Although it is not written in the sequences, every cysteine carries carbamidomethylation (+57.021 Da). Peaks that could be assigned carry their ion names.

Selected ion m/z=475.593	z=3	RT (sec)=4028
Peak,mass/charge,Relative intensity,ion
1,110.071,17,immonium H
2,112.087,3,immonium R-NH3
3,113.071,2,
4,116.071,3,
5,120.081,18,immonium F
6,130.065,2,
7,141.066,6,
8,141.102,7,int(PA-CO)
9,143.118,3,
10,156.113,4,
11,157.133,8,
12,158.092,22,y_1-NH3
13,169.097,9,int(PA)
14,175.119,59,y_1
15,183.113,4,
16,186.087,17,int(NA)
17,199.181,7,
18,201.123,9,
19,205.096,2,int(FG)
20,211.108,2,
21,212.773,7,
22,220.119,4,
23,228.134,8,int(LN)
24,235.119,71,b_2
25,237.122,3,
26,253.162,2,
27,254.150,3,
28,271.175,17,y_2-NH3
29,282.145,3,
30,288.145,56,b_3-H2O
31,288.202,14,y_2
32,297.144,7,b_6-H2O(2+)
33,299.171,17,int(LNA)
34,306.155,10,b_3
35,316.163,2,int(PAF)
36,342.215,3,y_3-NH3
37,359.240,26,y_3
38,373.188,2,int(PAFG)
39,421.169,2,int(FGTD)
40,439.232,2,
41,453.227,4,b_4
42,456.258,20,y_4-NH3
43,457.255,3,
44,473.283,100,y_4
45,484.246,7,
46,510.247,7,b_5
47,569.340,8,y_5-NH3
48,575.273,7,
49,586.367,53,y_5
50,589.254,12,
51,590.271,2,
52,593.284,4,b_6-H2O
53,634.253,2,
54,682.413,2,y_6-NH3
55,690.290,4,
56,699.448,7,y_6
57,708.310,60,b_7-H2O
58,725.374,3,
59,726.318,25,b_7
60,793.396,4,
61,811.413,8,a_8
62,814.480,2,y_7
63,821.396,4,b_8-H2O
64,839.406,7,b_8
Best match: HPAFGTDLLNAIR (99%)
Modifications: none
Elemental formula: C64H101N19O18
Theoretical neutral mass: 1423.7572 Da
Backbone bonds with an ion: 11 of 12
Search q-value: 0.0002
Residues whose order the peaks leave open: H1-P2

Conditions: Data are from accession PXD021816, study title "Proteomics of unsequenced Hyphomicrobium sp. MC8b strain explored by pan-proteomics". Species sampled: Hyphomicrobium sp. MC8b. Sample conditions: strain: MC8b; material: cells; medium: mineral minimal medium; time: exponential phase; genome: PRJEB40967. enzyme=trypsin. Instrument for these spectra: Q Exactive HF.